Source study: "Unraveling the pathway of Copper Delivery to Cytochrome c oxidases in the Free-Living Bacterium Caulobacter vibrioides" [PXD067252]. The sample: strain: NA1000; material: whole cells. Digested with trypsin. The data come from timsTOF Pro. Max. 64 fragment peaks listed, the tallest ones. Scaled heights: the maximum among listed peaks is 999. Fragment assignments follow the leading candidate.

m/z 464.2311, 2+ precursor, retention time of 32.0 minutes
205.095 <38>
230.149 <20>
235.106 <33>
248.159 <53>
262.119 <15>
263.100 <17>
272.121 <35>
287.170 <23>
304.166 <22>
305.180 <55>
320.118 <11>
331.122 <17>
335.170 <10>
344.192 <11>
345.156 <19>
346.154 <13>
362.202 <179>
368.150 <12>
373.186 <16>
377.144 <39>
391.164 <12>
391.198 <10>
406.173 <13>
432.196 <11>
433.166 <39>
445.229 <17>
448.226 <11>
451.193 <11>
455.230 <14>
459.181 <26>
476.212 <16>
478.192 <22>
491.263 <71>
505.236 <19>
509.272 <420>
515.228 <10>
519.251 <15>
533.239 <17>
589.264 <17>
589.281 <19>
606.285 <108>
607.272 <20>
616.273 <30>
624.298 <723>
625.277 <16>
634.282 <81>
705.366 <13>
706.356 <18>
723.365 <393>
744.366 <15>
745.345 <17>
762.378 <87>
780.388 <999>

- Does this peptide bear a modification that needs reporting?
  No.

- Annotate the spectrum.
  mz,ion
248.159,y2 +TK
305.180,y3 +G
362.202,y4 +G
509.272,y5 +F
624.298,y6 +D
723.365,y7 +V
780.388,y8 +G
205.095,b2 +FG
304.166,b3 +V
230.149,y2-H2O
287.170,y3-H2O
344.192,y4-H2O
491.263,y5-H2O
606.285,y6-H2O
607.272,y6-NH3
705.366,y7-H2O
762.378,y8-H2O
455.230,parent-H2O++
235.106,DF-CO internal
262.119,FGG internal
263.100,DF internal
272.121,GVD internal
377.144,DFGG internal

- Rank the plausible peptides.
  FGVDFGGTK
Est. probability: 0.99

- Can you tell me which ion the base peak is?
  The peak at m/z 780.388 is y8: the last 8 residues (GVDFGGTK), charge 1+.